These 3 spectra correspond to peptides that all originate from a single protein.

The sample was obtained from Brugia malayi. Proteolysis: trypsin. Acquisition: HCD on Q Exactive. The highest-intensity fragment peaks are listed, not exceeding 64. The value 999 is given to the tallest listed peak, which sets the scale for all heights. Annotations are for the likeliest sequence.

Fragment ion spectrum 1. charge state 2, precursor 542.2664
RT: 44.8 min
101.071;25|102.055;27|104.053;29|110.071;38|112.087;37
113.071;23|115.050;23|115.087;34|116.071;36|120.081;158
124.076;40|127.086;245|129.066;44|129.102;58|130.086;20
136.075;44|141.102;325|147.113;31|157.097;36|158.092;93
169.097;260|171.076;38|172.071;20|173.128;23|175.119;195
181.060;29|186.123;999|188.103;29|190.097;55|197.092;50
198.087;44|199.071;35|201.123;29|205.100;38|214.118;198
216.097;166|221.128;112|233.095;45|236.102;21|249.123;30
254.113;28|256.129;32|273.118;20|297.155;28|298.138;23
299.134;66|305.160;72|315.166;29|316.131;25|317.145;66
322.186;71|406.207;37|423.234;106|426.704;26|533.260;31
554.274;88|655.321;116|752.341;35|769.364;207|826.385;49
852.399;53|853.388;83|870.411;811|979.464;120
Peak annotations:
m/z 104.053: imm(M)
m/z 112.087: imm(R-17)
m/z 120.081: imm(F)
m/z 158.092: y1-17
m/z 173.128: internal-VT-28
m/z 175.119: y1
m/z 186.123: a2
m/z 188.103: internal-TN-28
m/z 197.092: b2-17
m/z 198.087: internal-TN-18
m/z 201.123: internal-VT
m/z 205.100: internal-TM-28
m/z 214.118: b2
m/z 216.097: internal-TN
m/z 221.128: internal-TF-28
m/z 233.095: internal-TM
m/z 249.123: internal-TF
m/z 297.155: b3-18
m/z 298.138: b3-17
m/z 299.134: internal-TNT-18
m/z 305.160: y2-17
m/z 315.166: b3
m/z 317.145: internal-TNT
m/z 322.186: y2
m/z 406.207: y3-17
m/z 423.234: y3
m/z 426.704: y7-18^2+
m/z 533.260: parent-18^2+
m/z 554.274: y4
m/z 655.321: y5
m/z 752.341: y6-17
m/z 769.364: y6
m/z 852.399: y7-18
m/z 853.388: y7-17
m/z 870.411: y7
Interpretation: NVTNTMTFR - 0.99

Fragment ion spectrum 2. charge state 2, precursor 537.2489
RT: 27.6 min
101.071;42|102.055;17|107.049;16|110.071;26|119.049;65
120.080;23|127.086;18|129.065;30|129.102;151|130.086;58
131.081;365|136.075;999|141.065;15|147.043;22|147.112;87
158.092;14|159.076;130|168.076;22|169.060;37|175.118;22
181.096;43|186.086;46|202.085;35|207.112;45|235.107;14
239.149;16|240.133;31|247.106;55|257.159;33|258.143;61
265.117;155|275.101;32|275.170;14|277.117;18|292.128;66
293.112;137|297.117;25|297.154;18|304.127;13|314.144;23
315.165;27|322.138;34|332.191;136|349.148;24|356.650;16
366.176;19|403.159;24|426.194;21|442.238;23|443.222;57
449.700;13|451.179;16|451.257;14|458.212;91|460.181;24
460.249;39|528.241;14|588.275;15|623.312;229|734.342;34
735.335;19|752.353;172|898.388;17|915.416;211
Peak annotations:
m/z 101.071: imm(Q)
m/z 102.055: imm(E)
m/z 129.102: y1-18
m/z 130.086: y1-17
m/z 131.081: a2
m/z 136.075: imm(Y)
m/z 141.065: b2-18
m/z 147.112: y1
m/z 158.092: internal-QG-28
m/z 159.076: b2
m/z 186.086: internal-QG
m/z 207.112: internal-AY-28
m/z 235.107: internal-AY
m/z 257.159: y2-18
m/z 258.143: y2-17
m/z 265.117: internal-YE-28
m/z 275.101: internal-YE-18
m/z 275.170: y2
m/z 292.128: internal-YQ
m/z 293.112: internal-YE
m/z 304.127: b3-18
m/z 314.144: internal-QGQ
m/z 315.165: y3-17
m/z 322.138: b3
m/z 332.191: y3
m/z 349.148: internal-YQG
m/z 442.238: y4-18
m/z 443.222: y4-17
m/z 449.700: y7-17^2+
m/z 451.179: b4
m/z 458.212: y7^2+
m/z 460.249: y4
m/z 528.241: parent-18^2+
m/z 623.312: y5
m/z 734.342: y6-18
m/z 752.353: y6
m/z 898.388: y7-17
m/z 915.416: y7
Interpretation: SAYEYQGQK - 0.99

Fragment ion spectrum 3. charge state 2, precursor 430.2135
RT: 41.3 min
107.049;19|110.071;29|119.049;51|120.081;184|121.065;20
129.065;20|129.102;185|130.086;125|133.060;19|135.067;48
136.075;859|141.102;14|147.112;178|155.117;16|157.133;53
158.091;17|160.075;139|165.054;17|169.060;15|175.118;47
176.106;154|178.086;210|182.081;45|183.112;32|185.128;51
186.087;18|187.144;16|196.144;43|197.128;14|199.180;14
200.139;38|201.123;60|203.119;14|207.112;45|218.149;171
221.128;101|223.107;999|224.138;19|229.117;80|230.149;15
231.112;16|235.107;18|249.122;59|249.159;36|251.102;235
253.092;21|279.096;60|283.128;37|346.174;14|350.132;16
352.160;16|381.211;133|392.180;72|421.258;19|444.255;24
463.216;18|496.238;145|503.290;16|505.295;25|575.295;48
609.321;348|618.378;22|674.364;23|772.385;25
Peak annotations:
m/z 129.102: y1-18
m/z 130.086: y1-17
m/z 136.075: imm(Y)
m/z 147.112: y1
m/z 200.139: y2-18
m/z 201.123: y2-17
m/z 207.112: internal-YA-28
m/z 218.149: y2
m/z 223.107: a2
m/z 229.117: internal-ID
m/z 235.107: internal-YA
m/z 251.102: b2
m/z 279.096: internal-DY
m/z 346.174: b3-18
m/z 350.132: internal-DYA
m/z 381.211: y3
m/z 392.180: internal-YID
m/z 463.216: internal-IDYA
m/z 496.238: y4
m/z 609.321: y5
m/z 772.385: y6
Interpretation: SYIDYAK - 0.99

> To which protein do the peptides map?
Multifunctional fusion protein (Bma-alh-6, A0A0J9Y7J2).

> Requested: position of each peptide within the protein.
NVTNTMTFR (197-205), SAYEYQGQK (346-354), SYIDYAK (408-414).

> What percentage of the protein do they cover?
The coverage comes to 25 of 570 residues, or 4%.